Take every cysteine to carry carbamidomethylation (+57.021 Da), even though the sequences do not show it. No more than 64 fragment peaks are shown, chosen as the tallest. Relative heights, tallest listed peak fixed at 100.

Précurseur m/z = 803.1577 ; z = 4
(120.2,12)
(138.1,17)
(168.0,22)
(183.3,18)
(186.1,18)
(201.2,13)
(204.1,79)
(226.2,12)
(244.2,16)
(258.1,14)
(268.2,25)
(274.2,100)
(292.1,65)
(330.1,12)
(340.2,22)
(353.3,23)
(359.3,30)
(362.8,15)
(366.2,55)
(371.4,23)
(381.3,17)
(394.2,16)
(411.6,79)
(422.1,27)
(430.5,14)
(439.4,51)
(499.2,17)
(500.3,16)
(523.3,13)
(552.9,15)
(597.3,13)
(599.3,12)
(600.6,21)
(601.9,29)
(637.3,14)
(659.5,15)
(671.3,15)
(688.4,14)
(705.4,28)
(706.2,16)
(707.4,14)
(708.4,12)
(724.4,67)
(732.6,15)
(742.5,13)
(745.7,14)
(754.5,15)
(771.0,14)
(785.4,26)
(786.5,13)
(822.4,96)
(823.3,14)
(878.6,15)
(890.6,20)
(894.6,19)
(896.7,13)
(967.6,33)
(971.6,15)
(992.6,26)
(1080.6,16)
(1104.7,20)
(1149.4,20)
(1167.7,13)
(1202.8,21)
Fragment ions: y3 +PSR 359.3, y5 +AS[Phospho] 597.3, y7 +PQ 822.4, y7(2+) 411.6, y9 +GL 992.6, y11(2+) +PL 601.9, b4 340.2, b5 +V 439.4, b10 896.7, b11 +A 967.6, b12 +L 1080.6, b13 +S 1167.7, b15(2+) +LE 705.4, b18(2+) +LQE 890.6, y7-H3PO4 724.4, y9-H3PO4 894.6, y11-H3PO4 1104.7, b10-H2O 878.6, y11 or y23-H3PO4(2+) 1202.8, y7 13C 823.3
Best match: GPGQVPTATSALSLELQEVEPLGLPQAS[Phospho]PSR (confident)
PTMs: phosphorylation on S28
Taxon: Homo sapiens
Measured neutral mass: 3208.602 Da
Residues the ladder does not order: G1-Q4, P6-S10, L14-E15, L16-E18, V19-E20, P21-L22, G23-L24, P25-Q26, A27-S28, P29-R31

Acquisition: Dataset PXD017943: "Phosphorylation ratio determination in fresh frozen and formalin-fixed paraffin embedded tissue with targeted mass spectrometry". Sample: Homo sapiens. Sample conditions: material: formalin-fixed paraffin-embedded brain tissue; clinical group: glioblastoma multiforme. The instrument in this experiment was Orbitrap Fusion Lumos. Fragment m/z values are accurate only to about 0.5.